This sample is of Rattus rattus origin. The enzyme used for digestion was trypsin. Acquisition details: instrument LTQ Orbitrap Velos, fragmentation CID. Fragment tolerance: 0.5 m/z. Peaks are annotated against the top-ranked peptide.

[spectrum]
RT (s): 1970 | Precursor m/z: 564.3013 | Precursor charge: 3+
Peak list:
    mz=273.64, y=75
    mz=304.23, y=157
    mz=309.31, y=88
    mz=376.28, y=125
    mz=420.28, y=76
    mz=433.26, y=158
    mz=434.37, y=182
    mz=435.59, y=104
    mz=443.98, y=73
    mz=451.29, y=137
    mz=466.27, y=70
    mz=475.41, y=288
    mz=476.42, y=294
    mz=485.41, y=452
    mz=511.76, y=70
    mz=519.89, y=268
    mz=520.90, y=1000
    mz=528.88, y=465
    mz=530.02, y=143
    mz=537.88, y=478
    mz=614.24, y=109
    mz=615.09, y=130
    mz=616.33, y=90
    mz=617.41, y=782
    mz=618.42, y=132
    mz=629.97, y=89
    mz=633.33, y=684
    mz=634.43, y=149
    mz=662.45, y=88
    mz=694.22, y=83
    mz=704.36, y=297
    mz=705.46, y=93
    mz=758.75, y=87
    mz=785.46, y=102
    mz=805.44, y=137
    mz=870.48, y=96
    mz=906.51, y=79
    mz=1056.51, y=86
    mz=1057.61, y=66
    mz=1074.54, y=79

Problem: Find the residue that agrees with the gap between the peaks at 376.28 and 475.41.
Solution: The gap comes to 99.13. The residue that fits is valine (V), residue mass 99.07.

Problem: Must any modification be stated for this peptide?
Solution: Yes, an iTRAQ 8-plex tag on the N-terminus.

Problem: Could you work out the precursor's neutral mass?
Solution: Result 1689.882 Da; calc: (m/z − 1.00728) × 3.

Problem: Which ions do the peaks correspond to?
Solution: y2 at 304.23, y3 at 433.26, y5 at 633.33, y6 at 704.36, y7 at 805.44, y8 at 906.51, y10 at 1074.54, y10++ at 537.88, b1 at 376.28, b2 at 475.41, b3++ at 273.64, b4 at 617.41, b4++ at 309.31, b6 at 785.46, b7++ at 443.98, b11++ at 629.97, y10-H2O at 1056.51, y10-H2O++ at 528.88, b8-H2O++ at 485.41, b9-H2O++ at 520.90, b4 iso1 at 618.42, y5 iso1 at 634.43, y6 iso1 at 705.46, y10-H2O iso1 at 1057.61

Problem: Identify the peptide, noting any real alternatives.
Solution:
  (itraq8)-AVAAPATTAAEEER	near certain

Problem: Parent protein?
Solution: Large neutral amino acids transporter small subunit 1 (Slc7a5, Q63016, Rattus norvegicus), residues 10 to 23.

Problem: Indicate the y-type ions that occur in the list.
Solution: y2, y3, y5, y6, y7, y8 and y10.

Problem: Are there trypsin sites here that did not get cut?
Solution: It has none.

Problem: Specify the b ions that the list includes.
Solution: b1, b2, b3, b4, b6, b7 and b11.